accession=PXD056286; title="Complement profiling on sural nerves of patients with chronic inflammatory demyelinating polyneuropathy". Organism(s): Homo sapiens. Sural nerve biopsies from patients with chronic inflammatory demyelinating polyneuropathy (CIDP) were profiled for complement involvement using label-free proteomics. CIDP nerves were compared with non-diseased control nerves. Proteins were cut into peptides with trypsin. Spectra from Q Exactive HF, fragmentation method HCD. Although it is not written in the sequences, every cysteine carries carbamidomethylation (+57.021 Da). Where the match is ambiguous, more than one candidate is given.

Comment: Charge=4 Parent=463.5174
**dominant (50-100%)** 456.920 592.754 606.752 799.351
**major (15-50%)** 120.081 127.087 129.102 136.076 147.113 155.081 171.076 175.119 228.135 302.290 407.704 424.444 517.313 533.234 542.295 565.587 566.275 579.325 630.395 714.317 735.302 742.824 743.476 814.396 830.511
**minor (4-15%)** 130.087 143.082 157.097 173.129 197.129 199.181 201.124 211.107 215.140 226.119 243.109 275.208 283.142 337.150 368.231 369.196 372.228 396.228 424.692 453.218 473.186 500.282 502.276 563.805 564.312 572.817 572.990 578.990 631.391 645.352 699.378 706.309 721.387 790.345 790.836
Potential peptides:
1. VQLLHSQNTSLINQKK (very high, 99%)
Bond coverage: 8 of 15 | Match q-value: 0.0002 | Order not shown by the fragments: V1-Q2, H5-T9, N13-Q14
Annotation: y1-H2O+ (129.102), y1-NH3+ (130.087), y1+ (147.113), b2-NH3+ (211.107), b2+ (228.135), y2+ (275.208), y4-NH3+ (500.282), y4+ (517.313), y5+ (630.395), y12++ (699.378), y6+ (743.476), y7+ (830.511)